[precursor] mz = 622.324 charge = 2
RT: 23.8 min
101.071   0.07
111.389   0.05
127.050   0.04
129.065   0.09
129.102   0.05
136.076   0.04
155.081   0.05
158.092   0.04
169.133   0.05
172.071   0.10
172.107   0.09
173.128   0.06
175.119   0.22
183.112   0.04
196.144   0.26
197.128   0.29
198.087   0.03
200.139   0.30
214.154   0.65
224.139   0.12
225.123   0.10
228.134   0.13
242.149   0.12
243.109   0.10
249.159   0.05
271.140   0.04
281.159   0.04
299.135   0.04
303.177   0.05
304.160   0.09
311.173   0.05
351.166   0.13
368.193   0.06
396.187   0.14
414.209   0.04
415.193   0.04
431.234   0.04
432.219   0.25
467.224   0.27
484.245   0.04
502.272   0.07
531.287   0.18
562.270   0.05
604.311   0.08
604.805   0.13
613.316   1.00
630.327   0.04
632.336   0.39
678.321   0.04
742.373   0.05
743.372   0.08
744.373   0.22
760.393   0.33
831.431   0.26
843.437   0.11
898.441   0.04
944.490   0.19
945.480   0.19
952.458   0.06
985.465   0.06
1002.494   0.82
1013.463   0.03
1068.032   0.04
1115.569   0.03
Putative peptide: QIGNAQTVQER
How sure: 99%
Mods: none | Elemental formula: C50H86N18O19 | Share of listed intensity explained: 69% | Precursor neutral mass: 1242.633 Da | Order taken from the database: none
Peak identities:
m/z 101.071: a1+
m/z 158.092: y1-NH3+
m/z 172.071: internal-GN
m/z 175.119: y1+
m/z 200.139: internal-VQ-CO
m/z 214.154: a2+
m/z 224.139: b2-H2O+
m/z 225.123: b2-NH3+
m/z 228.134: internal-VQ
m/z 242.149: b2+
m/z 243.109: internal-GNA
m/z 281.159: b3-H2O+
m/z 304.160: y2+
m/z 396.187: b4-NH3+
m/z 414.209: y3-H2O+
m/z 415.193: y3-NH3+
m/z 432.219: y3+
m/z 467.224: b5-NH3+
m/z 531.287: y4+
m/z 613.316: prec-H2O++
m/z 632.336: y5+
m/z 743.372: y6-NH3+
m/z 760.393: y6+
m/z 831.431: y7+
m/z 945.480: y8+
m/z 985.465: y9-NH3+
m/z 1002.494: y9+
m/z 1115.569: y10+

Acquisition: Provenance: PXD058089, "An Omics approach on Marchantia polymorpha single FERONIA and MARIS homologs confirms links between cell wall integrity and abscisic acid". Taxonomy: Marchantia polymorpha. The sample: run type: fraction series; material: thallus with rhizoids; pooled conditions: Tak-1, Tak-2, Mpfer-1, Mpmri-1; extract: strong cation exchange fractionation; fraction: SCX fraction 5. The proteins had been digested by trypsin. Instrument and fragmentation method: Q Exactive Plus, HCD.